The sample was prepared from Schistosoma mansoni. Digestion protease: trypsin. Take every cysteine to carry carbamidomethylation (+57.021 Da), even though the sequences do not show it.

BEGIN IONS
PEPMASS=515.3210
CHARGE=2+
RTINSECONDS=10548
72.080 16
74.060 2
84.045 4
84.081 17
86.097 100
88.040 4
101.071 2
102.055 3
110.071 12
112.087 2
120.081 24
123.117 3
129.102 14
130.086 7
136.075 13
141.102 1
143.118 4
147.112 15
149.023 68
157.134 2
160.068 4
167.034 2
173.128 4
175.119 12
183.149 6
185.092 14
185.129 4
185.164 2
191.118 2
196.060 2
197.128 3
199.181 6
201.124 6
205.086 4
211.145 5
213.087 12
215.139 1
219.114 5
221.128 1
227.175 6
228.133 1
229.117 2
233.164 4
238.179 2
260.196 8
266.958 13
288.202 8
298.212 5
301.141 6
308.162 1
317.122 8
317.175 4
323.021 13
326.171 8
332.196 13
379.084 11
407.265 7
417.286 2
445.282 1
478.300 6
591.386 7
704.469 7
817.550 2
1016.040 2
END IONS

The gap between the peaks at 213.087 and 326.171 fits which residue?
Difference 113.084, in line with leucine or isoleucine (L/I) (residue mass 113.084).

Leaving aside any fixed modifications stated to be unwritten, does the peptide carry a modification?
No, there is none to report.

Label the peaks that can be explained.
{"y1": 147.112, "y2": 260.196, "y3": 407.265, "y4": 478.300, "y5": 591.386, "y6": 704.469, "y7": 817.550, "b2": 213.087, "b3": 326.171, "y1-H2O": 129.102, "y1-NH3": 130.086, "b3-H2O": 308.162, "a1": 88.040, "a2": 185.092, "internal LLA": 298.212, "internal LAF": 332.196, "internal LLAF": 445.282, "immonium K-NH3": 84.081, "immonium L/I": 86.097, "immonium F": 120.081}

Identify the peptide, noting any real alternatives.
DPLLLAFLK - 99%